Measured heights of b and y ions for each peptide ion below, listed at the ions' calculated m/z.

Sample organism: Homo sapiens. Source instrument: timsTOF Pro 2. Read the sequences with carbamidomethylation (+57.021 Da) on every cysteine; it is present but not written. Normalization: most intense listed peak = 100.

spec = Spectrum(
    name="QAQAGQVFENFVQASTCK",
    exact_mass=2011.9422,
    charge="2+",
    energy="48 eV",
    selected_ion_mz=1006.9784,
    x=[328.162, 399.199, 408.191, 495.223, 566.260, 584.279, 683.347, 694.319, 793.387, 940.456, 1054.499, 1330.610, 1429.678, 1614.758],
    RelativeIntensity=[35, 62, 76, 31, 78, 43, 35, 24, 100, 62, 10, 21, 38, 44],
    assignment=["b3", "b4", "y3", "y4", "y5", "b6", "b7", "y6", "y7", "y8", "y9", "y11", "y12", "y14"]
)

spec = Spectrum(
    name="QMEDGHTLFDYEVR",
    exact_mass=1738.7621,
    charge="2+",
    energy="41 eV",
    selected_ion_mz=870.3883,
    x=[274.187, 403.230, 561.197, 566.293, 681.320, 698.256, 799.304, 828.389, 912.388, 941.473, 1042.520, 1059.456, 1179.579, 1236.601, 1351.628],
    RelativeIntensity=[54, 57, 38, 73, 73, 91, 62, 100, 28, 61, 37, 51, 73, 21, 17],
    assignment=["y2", "y3", "b5", "y4", "y5", "b6", "b7", "y6", "b8", "y7", "y8", "b9", "y9", "y10", "y11"]
)

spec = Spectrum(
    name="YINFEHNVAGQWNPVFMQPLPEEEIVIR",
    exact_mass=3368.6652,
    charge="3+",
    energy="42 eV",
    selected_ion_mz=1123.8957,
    x=[277.155, 500.355, 597.840, 661.869, 787.363, 804.367, 885.423, 918.410, 956.006, 958.958, 984.536, 1024.478, 1088.507, 1088.516, 1097.620, 1145.537, 1193.576, 1194.673, 1226.638, 1273.596, 1322.731, 1453.772, 1459.675, 1600.840, 1603.808],
    RelativeIntensity=[58, 66, 33, 79, 65, 22, 74, 92, 65, 52, 25, 51, 48, 100, 62, 11, 34, 48, 43, 17, 49, 28, 46, 23, 12],
    assignment=["b2", "y4", "y10++", "y11++", "b13++", "b6", "b15++", "b7", "y16++", "b16++", "y8", "b17++", "b18++", "b9", "y9", "b10", "b20++", "y10", "y21++", "b11", "y11", "y12", "b12", "y13", "y27++"]
)

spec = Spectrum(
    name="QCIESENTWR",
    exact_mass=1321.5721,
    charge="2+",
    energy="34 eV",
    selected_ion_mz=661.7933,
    x=[361.198, 462.246, 576.289, 705.331, 792.363, 921.406, 962.388, 1034.490],
    RelativeIntensity=[59, 69, 57, 83, 83, 100, 30, 43],
    assignment=["y2", "y3", "y4", "y5", "y6", "y7", "b8", "y8"]
)

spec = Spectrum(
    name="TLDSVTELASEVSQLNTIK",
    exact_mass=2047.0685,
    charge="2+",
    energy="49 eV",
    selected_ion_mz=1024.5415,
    x=[330.166, 417.198, 475.287, 516.266, 588.372, 617.314, 716.430, 746.357, 803.462, 859.441, 902.531, 930.478, 1031.573, 1118.605, 1189.642, 1302.726, 1532.817],
    RelativeIntensity=[61, 33, 16, 79, 34, 76, 27, 32, 100, 34, 22, 39, 39, 69, 29, 64, 22],
    assignment=["b3", "b4", "y4", "b5", "y5", "b6", "y6", "b7", "y7", "b8", "y8", "b9", "y9", "y10", "y11", "y12", "y14"]
)

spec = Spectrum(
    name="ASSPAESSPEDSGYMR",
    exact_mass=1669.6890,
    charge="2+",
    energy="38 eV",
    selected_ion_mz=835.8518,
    x=[306.159, 414.198, 469.223, 613.276, 630.273, 717.305, 728.303, 954.399, 1041.431, 1128.463, 1257.505, 1328.542, 1365.544],
    RelativeIntensity=[54, 75, 65, 59, 35, 25, 37, 35, 91, 100, 6, 45, 29],
    assignment=["y2", "b5", "y3", "y5", "b7", "b8", "y6", "y8", "y9", "y10", "y11", "y12", "b14"]
)

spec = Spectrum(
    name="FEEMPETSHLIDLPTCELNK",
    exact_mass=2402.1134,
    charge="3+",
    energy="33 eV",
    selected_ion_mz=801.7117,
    x=[277.118, 374.240, 406.161, 431.210, 537.201, 715.319, 764.361, 770.395, 820.387, 861.413, 933.967, 974.498, 999.487, 1015.448, 1064.008, 1089.525, 1128.530],
    RelativeIntensity=[48, 68, 72, 5, 56, 100, 20, 88, 53, 50, 85, 63, 58, 31, 28, 65, 49],
    assignment=["b2", "y3", "b3", "y7++", "b4", "b12++", "y6", "y13++", "b14++", "y7", "y16++", "y8", "y17++", "b17++", "y18++", "y9", "y19++"]
)